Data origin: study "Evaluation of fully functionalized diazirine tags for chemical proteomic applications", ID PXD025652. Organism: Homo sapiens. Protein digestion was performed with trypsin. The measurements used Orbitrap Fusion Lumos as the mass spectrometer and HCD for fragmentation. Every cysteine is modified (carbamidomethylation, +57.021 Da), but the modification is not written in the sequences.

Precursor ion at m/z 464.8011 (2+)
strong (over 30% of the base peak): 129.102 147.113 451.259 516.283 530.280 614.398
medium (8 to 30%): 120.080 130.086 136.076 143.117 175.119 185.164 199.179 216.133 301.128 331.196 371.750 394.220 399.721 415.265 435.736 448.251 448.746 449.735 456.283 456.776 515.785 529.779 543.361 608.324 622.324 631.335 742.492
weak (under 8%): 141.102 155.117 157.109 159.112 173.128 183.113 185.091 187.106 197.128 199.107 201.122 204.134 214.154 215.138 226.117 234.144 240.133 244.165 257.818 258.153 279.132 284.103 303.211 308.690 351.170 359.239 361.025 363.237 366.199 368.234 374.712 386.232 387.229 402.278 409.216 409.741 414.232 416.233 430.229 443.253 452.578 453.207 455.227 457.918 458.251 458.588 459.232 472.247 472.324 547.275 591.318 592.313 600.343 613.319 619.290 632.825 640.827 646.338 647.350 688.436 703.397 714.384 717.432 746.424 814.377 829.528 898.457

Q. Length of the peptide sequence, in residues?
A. The peptide has 9 residues.

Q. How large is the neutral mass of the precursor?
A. The neutral mass is 927.588 Da, from (m/z − 1.00728) × 2.

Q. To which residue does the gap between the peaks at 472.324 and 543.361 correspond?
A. The gap is 71.037, which matches alanine (A), residue mass 71.037.

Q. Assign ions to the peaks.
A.
175.119  y1
359.239  y3
472.324  y4
543.361  y5
614.398  y6
742.492  y7
371.750  y7^2
829.528  y8
415.265  y8^2
187.106  b2
157.109  y1-H2O
363.237  y7-NH3^2
159.112  a2
456.283  precursor-NH3^2

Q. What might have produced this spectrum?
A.
#1 VSKAAILAR - 0.99

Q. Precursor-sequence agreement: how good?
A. The m/z should be 464.8006 in theory, so the error is +1.2 ppm.